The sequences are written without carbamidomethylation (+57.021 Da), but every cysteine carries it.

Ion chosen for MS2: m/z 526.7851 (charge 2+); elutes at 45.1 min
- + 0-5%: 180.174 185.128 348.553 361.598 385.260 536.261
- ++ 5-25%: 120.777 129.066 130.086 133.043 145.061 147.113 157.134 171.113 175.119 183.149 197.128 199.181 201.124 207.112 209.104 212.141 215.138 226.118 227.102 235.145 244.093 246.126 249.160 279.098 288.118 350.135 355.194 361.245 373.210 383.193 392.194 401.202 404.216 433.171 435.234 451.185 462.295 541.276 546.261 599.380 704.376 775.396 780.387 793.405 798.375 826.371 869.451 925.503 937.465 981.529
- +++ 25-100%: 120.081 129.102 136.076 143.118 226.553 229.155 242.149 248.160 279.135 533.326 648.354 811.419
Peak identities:
147.11 y1
248.16 y2
361.25 y3
462.30 y4
533.33 y5
648.35 y6
811.42 y7
981.53 y9
129.07 b2
242.15 b3
129.10 y1-H2O
130.09 y1-NH3
793.41 y7-H2O
288.12 internal-DAT
350.14 internal-YDA
401.20 internal-DATL
451.19 internal-YDAT
136.08 immonium Y
Assignment: AGIYDATLTK (0.99)
Chemical formula: C47H77N11O16
Calculated monoisotopic mass: 1051.5550 Da
Mass error: +0.6 ppm
Intensity explained: 45%
Cleavages seen: 9 of 9
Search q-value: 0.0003
Source protein: Glyceraldehyde-3-phosphate dehydrogenase (gap, A0ABX5QUE6)
Residues: 289-298
Protein's organism: Fervidobacterium changbaicum
Precursor neutral mass: 1051.556 Da
Termini: one end was not made by the enzyme

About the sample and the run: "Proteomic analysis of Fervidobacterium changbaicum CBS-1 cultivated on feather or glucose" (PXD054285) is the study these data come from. Derived from Fervidobacterium changbaicum. Experimental condition: strain: CBS-1; genome: CP026721. Digestion of the proteins employed trypsin. The instrument was Orbitrap Exploris 480.